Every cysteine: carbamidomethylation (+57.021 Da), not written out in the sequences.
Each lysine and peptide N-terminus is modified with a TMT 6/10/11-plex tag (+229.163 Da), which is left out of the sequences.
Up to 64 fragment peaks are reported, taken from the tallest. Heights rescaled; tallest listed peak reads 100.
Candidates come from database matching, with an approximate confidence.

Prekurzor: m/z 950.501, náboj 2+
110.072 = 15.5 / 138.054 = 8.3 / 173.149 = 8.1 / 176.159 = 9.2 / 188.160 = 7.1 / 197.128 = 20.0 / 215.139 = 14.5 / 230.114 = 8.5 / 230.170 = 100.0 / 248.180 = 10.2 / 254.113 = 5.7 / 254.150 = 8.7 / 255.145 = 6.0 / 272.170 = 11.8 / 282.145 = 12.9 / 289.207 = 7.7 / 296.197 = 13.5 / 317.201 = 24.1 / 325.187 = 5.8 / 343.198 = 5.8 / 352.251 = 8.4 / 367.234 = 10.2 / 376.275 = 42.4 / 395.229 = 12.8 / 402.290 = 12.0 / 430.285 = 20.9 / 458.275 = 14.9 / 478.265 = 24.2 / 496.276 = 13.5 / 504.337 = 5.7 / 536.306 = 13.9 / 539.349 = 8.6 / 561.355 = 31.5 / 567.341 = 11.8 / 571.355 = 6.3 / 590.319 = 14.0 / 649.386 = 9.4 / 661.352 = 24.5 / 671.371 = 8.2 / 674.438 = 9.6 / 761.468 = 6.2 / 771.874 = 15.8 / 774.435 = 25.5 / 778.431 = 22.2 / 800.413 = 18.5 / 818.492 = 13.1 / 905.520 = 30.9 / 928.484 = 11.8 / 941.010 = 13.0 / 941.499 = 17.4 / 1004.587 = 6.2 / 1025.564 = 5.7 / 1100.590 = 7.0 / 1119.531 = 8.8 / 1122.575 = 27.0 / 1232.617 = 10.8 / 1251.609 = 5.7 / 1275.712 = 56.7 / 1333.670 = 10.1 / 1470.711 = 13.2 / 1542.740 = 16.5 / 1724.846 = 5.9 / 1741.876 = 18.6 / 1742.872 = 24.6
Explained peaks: y1 +K = 376.275; y2 +C = 536.306; y3 +L = 649.386; y4 +E = 778.431; y7 +FGD[Cation:Na] = 1119.531; y8 +L = 1232.617; y9 +T = 1333.670; y10 +H = 1470.711; b1 +S = 317.201; b2 +L = 430.285; b3 +H = 567.341; b8 = 1122.575; b9 +E = 1251.609; a1 = 289.207; a2 = 402.290; a3 = 539.349; p-H2O²⁺ = 941.499; H immonium = 110.072; whole tag = 230.170
First choice: SLHTLFGDELCK and a sodium ion in place of a proton (+21.982 Da), position not fixed by the fragments
Assignment confidence: 0.90
Other possibilities: -
Source protein: Albumin (ALB, P02769)
Position in protein: 89-100
Species: Bos taurus
Measured neutral mass: 1898.987 Da

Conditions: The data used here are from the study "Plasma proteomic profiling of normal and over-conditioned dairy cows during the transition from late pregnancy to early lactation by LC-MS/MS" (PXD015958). The material is from Bos taurus. Sample conditions: strain: Holstein; material: blood plasma. Enzymatic digestion was performed using trypsin. The instrument in this experiment was Q Exactive Plus.